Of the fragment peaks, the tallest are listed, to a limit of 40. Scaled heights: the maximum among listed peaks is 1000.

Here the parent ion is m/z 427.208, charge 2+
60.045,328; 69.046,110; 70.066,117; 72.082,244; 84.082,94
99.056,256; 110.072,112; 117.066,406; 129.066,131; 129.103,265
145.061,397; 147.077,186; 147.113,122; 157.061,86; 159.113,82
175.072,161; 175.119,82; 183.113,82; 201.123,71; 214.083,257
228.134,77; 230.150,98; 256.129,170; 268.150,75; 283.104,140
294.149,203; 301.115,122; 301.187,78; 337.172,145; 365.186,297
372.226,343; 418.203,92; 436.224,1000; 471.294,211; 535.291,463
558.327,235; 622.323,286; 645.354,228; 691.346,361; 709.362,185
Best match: GSSSVAAM(ox)K
Conf.: 0.99
PTMs: oxidation on M8
Molecular formula: C33H60N10O14S
Calculated mass: 852.4011 Da
Bond coverage: 7 of 8
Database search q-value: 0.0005
Source protein: Guanine nucleotide-binding protein G(I)/G(S)/G(O) subunit gamma-5 (GNG5, P63218)
Protein's organism: Homo sapiens
Neutral mass: 852.401 Da
Order taken from the database: G1-S2
Labelled peaks: y(1) (147.113), y(2) (294.149), y(3) (365.186), y(4) (436.224), y(5) (535.291), y(5)++ (268.150), y(6) (622.323), y(7) (709.362), b(2) (145.061), y(1)-H2O (129.103), y(2)-CH4SO (230.150), y(3)-CH4SO (301.187), y(4)-CH4SO (372.226), y(5)-CH4SO (471.294), y(6)-CH4SO (558.327), y(7)-CH4SO (645.354), y(7)-H2O (691.346), b(3)-H2O (214.083), b(4)-H2O (301.115), a(2) (117.066), precursor-H2O++ (418.203), int SS-CO (147.077), int SS-H2O (157.061), int SS (175.072), imm S (60.045), imm V (72.082), imm K-NH3 (84.082)

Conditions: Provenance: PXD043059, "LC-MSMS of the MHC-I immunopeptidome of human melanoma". Biological source: Homo sapiens. Sample details: extract: MHC class I immunoprecipitated peptides. The experiment did not involve protease digestion of the sample. The instrument in this experiment was orbitrap.